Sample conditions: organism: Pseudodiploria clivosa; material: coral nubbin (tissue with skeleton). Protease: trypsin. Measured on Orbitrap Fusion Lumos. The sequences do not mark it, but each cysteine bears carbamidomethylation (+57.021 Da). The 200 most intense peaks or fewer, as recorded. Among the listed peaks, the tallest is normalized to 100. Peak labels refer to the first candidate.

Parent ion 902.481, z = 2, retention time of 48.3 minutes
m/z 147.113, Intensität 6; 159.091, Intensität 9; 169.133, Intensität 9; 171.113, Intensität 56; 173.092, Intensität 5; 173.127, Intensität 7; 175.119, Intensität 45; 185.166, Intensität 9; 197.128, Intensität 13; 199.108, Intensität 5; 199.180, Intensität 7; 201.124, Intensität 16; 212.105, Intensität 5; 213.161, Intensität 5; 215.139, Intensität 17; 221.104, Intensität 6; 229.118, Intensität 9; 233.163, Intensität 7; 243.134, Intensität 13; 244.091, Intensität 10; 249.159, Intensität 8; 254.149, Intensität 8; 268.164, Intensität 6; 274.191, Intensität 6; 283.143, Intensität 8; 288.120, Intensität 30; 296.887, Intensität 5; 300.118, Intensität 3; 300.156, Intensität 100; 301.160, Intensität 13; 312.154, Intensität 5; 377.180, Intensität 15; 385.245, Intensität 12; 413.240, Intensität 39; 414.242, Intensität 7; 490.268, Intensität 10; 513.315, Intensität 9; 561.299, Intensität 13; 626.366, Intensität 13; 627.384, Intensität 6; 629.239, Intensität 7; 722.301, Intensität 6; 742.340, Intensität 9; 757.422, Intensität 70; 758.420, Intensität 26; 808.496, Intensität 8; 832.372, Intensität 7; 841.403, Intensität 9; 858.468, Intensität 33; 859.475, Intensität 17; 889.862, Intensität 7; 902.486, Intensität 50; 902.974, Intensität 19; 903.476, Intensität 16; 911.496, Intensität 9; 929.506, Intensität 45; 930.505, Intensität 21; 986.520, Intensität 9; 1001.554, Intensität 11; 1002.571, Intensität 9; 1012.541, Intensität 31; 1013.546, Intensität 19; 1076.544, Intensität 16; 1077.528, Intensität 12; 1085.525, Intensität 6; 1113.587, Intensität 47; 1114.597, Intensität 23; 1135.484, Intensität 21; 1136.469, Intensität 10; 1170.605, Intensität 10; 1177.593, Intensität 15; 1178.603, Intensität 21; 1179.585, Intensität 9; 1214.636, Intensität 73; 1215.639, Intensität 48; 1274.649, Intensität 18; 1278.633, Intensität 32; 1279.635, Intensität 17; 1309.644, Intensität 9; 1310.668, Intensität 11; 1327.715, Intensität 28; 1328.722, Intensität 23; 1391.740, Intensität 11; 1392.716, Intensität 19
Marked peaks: 175.12 y1, 377.18 y3, 490.27 y4, 561.30 y5, 757.42 y7, 858.47 y8, 1076.54 y10, 1177.59 y11, 1278.63 y12, 1391.74 y13, 171.11 b2, 300.16 b3, 413.24 b4, 385.25 a4, 902.49 precursor^2+, 268.16 internal-PVA, 301.16 b3 isotope, 414.24 b4 isotope, 758.42 y7 isotope, 859.48 y8 isotope, 1178.60 y11 isotope, 1279.64 y12 isotope
Peptide call: AVEILTTMSTPVALSDR, confident, 99%
PTMs: none
Chemical formula: C77H134N20O27S
Calculated mass: 1802.9448 Da
Backbone bonds with an ion: 12 of 16